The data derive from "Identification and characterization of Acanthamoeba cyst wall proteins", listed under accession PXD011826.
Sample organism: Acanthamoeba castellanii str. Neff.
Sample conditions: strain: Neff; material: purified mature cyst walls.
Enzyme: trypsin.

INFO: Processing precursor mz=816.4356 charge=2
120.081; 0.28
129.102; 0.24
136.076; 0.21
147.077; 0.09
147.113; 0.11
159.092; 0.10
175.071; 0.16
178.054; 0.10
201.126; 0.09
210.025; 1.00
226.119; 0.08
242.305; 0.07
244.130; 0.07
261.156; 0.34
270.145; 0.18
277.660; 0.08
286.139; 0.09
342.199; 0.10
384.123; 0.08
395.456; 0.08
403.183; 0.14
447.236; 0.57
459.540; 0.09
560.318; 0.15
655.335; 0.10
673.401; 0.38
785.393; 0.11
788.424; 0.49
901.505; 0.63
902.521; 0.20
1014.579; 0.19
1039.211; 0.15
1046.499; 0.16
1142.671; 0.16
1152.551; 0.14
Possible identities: {"SSLDSQLLDLLWNK": 0.99}
Precursor mass error: +0.0 ppm; Share of listed intensity explained: 55%; Source protein: Signalosome complex protein (ACA1_074760, L8HEE3); Position in protein: 229-242; Organism: Acanthamoeba castellanii; Precursor neutral mass: 1630.857 Da; Residues whose order the peaks leave open: L3-D4
Assignments:
129.10,y1-H2O
147.08,a2
147.11,y1
159.09,Imm-W
175.07,b2
244.13,y2-NH3
261.16,y2
270.15,b3-H2O
403.18,b4
447.24,y3
560.32,y4
673.40,y5
788.42,y6
901.51,y7
1014.58,y8
1142.67,y9